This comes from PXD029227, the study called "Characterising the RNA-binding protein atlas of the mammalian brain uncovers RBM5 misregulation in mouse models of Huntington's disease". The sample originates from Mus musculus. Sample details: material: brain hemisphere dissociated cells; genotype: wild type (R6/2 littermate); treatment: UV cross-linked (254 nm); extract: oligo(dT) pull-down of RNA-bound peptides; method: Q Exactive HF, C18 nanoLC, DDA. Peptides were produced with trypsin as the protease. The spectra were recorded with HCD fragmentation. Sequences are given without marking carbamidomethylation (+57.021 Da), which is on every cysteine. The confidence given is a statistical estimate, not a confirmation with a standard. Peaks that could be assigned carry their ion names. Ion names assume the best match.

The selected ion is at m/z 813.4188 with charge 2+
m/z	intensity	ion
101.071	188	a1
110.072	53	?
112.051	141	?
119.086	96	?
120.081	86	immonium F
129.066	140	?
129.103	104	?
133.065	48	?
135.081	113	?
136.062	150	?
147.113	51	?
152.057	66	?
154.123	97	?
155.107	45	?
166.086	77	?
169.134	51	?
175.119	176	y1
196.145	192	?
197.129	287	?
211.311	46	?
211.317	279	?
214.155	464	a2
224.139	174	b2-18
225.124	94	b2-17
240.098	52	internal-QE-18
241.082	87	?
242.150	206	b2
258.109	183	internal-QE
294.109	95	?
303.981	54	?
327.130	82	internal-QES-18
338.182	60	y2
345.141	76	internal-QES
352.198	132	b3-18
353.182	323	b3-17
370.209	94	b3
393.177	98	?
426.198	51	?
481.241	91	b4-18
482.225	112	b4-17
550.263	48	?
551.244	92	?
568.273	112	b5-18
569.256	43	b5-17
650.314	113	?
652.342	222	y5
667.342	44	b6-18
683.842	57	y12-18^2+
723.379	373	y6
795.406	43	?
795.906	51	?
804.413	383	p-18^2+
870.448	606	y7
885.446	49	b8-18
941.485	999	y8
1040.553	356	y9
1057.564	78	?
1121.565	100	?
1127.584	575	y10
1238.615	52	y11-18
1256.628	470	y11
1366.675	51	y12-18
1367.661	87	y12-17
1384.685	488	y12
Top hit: QIQESVAFASQVYR (secure, 99%)
Modified residues: none; Explained intensity: 72%; Cleavages seen: 10 of 13; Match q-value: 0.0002; From protein: Ankyrin-2 (Ank2, Q8C8R3); Organism: Mus musculus; Measured neutral mass: 1624.823 Da; Stretches of unproven order: Q1-I2, S10-V12